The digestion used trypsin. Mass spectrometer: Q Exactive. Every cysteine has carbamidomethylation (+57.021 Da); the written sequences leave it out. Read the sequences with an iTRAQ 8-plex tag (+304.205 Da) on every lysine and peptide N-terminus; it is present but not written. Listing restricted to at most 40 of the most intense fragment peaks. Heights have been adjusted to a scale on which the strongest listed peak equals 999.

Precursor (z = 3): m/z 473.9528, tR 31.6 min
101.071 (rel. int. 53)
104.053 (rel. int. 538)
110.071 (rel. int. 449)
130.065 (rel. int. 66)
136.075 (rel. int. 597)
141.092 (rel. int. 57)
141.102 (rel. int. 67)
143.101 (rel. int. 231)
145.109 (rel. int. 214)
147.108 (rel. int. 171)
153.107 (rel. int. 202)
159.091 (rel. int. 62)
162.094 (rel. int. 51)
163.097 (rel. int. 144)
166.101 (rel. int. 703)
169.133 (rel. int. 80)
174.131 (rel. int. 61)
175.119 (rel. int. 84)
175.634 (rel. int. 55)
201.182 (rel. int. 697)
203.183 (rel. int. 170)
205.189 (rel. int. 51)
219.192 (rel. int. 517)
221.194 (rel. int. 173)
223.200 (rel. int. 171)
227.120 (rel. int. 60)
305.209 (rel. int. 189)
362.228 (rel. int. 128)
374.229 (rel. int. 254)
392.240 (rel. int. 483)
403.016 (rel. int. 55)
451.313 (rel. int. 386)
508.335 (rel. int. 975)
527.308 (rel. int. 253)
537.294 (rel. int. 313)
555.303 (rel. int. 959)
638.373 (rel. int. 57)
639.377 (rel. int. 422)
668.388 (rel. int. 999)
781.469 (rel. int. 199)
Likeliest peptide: SYLIMGK (0.99)
Mods: only the fixed ones; Elemental formula: C51[13C]14H110N14[15N]2O16S; Monoisotopic mass: 1418.8417 Da; Share of listed intensity explained: 55%; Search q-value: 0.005; Source protein: Complement C3 (Q6UAQ6); Protein positions: 1577-1583; Precursor neutral mass: 1418.837 Da; Residues whose order the peaks leave open: none
Identified fragments: 104.05 (imm M), 136.08 (imm Y), 305.21 (whole tag), 392.24 (b1), 451.31 (y1), 508.34 (y2), 527.31 (a2), 537.29 (b2-H2O), 555.30 (b2), 639.38 (y3), 668.39 (b3), 781.47 (b4)